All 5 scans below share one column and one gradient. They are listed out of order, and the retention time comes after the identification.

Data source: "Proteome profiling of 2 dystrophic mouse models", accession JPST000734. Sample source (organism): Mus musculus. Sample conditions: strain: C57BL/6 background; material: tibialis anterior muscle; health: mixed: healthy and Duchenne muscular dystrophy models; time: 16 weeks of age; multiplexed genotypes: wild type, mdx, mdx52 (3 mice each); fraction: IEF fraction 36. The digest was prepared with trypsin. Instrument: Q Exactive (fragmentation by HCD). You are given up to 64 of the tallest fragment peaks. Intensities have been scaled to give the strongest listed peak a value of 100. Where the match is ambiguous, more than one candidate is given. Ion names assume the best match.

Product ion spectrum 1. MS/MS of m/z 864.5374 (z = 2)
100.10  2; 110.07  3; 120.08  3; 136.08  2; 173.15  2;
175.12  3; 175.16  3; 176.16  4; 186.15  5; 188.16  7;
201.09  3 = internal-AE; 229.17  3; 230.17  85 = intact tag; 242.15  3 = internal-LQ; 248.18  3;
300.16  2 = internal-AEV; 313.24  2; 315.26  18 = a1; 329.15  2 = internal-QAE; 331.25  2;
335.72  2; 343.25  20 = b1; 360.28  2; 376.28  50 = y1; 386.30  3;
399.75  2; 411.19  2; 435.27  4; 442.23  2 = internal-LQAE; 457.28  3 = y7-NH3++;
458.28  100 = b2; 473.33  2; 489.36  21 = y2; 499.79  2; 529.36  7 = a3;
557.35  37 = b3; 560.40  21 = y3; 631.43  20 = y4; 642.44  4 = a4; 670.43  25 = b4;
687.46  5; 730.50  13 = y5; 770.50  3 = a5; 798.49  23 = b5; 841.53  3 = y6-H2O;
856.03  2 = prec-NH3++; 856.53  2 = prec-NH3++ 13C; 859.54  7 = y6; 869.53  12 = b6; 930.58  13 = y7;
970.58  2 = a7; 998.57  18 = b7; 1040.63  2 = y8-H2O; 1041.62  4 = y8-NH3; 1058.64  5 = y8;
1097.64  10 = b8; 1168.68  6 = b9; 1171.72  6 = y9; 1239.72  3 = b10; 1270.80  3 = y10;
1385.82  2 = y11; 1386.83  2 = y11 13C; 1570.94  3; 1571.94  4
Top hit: [TMT6plex]-IDVLQAEVAALK[TMT6plex] (firm)
RT (min): 59.4

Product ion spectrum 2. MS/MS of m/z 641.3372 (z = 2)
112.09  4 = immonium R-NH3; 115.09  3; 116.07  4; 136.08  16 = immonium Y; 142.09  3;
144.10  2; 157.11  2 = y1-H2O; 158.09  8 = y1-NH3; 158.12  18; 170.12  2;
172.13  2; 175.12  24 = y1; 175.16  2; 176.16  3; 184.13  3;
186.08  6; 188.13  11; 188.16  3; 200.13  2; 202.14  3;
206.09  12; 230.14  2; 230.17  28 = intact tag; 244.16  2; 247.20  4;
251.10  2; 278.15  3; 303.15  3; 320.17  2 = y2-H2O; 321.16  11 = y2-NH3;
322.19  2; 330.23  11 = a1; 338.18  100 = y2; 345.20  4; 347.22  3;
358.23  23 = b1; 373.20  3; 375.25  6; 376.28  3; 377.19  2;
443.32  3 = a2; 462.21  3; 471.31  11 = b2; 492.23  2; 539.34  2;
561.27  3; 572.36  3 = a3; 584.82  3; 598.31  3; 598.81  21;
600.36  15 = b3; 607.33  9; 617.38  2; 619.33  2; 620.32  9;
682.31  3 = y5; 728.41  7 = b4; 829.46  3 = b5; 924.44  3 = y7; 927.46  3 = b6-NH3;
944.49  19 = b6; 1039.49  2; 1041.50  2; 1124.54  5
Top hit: [TMT6plex]-QLEQTDYR (firm)
RT (min): 25.0

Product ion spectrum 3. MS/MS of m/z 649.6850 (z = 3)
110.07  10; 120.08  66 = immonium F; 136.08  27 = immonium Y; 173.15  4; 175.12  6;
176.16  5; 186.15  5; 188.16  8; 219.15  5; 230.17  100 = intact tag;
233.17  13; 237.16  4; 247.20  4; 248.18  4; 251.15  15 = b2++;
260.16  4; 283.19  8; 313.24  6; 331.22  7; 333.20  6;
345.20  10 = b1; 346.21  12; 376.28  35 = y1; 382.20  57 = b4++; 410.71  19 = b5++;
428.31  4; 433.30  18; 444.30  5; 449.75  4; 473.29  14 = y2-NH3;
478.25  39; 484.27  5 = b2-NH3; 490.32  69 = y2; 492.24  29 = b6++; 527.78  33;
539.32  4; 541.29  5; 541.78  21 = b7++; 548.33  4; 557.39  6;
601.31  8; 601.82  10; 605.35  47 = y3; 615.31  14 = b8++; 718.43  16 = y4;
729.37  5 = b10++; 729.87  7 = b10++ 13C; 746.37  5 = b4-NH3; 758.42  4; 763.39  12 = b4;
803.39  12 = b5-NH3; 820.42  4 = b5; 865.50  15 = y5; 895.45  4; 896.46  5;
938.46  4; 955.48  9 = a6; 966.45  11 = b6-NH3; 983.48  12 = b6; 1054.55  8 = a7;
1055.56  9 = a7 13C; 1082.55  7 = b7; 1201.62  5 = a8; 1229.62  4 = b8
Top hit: [TMT6plex]-DRFDGYVFLDNK[TMT6plex] (firm)
RT (min): 48.5

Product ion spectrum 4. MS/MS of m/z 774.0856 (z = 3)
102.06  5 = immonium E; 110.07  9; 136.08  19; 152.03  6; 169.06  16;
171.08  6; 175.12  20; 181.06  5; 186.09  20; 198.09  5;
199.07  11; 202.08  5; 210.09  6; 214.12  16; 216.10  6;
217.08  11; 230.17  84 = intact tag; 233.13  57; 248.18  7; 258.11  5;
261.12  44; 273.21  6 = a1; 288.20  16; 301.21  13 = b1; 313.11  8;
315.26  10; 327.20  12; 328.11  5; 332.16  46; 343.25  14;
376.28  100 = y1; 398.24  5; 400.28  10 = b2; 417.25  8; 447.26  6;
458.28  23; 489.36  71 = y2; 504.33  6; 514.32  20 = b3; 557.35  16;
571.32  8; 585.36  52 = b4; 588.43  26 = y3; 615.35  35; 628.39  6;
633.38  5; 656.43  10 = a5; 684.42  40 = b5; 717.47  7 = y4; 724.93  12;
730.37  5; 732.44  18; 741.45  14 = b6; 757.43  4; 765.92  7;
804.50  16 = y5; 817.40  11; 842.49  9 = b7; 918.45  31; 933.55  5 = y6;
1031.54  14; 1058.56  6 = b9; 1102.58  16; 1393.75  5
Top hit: [TMT6plex]-AVNAVGTSENSQESEVIK[TMT6plex] (firm)
RT (min): 38.8

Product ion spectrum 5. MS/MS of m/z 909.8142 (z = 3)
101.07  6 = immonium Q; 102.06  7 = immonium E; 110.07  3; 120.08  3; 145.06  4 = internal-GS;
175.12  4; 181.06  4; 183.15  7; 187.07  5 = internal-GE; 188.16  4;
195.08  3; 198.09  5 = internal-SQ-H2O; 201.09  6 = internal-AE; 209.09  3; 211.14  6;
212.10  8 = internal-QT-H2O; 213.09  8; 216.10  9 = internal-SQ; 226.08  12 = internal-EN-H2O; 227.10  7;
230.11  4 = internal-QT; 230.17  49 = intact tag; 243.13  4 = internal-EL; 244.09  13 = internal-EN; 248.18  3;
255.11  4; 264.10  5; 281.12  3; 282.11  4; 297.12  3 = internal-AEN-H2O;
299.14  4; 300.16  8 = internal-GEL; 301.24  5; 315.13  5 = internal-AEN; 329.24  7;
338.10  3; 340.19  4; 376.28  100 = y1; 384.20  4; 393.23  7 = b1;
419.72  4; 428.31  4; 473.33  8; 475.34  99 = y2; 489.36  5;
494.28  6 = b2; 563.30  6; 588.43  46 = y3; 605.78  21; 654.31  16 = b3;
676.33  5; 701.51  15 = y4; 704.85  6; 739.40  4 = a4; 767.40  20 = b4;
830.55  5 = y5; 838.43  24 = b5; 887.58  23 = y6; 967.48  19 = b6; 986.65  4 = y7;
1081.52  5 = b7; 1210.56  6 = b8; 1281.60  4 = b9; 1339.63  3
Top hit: [TMT6plex]-YTC[Carbamidomethyl]LAENEAGSQTSVGELIVK[TMT6plex] (firm)
RT (min): 52.8